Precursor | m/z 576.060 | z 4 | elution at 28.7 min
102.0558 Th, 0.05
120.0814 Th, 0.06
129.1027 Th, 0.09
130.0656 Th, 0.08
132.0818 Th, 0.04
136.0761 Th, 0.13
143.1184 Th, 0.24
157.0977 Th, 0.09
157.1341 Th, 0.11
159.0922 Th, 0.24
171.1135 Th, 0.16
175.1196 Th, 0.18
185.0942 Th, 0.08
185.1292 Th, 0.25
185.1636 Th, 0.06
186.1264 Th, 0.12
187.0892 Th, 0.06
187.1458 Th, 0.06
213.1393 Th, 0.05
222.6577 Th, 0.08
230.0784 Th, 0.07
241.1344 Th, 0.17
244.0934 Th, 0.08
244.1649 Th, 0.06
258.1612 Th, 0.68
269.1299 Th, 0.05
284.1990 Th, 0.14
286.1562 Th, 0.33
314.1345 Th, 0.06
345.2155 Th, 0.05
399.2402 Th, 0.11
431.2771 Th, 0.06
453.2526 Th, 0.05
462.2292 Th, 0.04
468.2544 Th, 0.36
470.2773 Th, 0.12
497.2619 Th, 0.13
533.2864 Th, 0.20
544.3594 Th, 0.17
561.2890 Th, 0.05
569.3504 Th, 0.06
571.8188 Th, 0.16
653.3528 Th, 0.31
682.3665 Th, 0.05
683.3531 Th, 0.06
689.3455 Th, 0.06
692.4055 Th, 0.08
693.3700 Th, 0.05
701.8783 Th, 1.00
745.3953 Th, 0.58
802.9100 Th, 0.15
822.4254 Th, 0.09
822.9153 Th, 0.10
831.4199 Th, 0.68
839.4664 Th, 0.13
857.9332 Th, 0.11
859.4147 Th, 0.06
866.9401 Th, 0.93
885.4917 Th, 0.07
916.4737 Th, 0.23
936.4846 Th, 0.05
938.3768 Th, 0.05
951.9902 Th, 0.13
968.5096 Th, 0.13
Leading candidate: WVLAVAGDSPYTRPEDLAGKR [0.99]
Modifications: none
Elemental formula: C103H161N29O31
Explained intensity: 80%
Bonds covered: 14 of 20
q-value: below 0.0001
Order not fixed by the main ion series: W1-V2, T12-R13, P14-D16, A18-K20
Fragment annotation:
102.06 → immonium E
136.08 → immonium Y
143.12 → internal AV-CO
157.10 → internal SP-CO
157.13 → internal LA-CO
159.09 → immonium W
171.11 → internal AV
175.12 → y1
185.09 → internal SP
185.13 → internal LA
186.13 → internal GK
244.09 → internal AGD
258.16 → a2
284.20 → internal VLA
286.16 → b2
399.24 → b3
431.28 → y4
468.25 → y12³⁺
470.28 → b4
497.26 → y13³⁺
544.36 → y5
569.35 → b5
571.82 → y10²⁺
653.35 → y11²⁺
693.37 → y12-NH3²⁺
701.88 → y12²⁺
745.40 → y13²⁺
802.91 → y14²⁺
822.92 → y15-NH3²⁺
831.42 → y15²⁺
857.93 → y16-H2O²⁺
866.94 → y16²⁺
885.49 → y8
916.47 → y17²⁺
951.99 → y18²⁺

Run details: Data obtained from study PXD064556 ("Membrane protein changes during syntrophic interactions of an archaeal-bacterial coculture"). The study covers Nitratidesulfovibrio vulgaris str. Hildenborough and Methanococcus maripaludis S2. Experimental condition: material: whole cells; medium: CCMA medium, anaerobic, 37 °C; time: stationary phase. Digestion was done with trypsin. Spectra from Orbitrap Exploris 480, fragmentation method HCD.